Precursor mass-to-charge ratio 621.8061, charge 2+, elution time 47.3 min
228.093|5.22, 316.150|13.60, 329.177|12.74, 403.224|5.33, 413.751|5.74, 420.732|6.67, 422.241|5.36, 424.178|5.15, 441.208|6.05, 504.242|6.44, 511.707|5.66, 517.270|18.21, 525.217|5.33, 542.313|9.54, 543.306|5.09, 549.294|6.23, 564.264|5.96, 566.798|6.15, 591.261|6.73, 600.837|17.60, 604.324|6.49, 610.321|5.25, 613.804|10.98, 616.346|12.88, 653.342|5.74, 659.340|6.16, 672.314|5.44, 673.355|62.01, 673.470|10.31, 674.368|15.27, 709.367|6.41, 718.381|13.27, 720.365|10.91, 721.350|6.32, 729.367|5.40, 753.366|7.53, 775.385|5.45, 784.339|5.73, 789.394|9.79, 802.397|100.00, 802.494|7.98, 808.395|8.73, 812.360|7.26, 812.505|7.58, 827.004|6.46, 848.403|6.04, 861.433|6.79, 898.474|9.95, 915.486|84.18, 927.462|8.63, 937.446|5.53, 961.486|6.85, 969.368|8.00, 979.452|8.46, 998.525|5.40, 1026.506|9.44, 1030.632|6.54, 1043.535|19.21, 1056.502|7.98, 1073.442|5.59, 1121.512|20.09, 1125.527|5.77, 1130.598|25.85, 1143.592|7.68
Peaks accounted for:
775.39	b8
808.40	y8
1056.50	y10
1125.53	y11-H2O
Potential peptides:
  VSFTGSVPTGM[+31.9898]K [less likely, 25%]

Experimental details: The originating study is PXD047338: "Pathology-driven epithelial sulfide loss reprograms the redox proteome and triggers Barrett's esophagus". The sample analysed here came from Homo sapiens. Sample details: material: esophageal biopsy. For digestion, trypsin was used. Analysis was carried out on timsTOF Pro 2.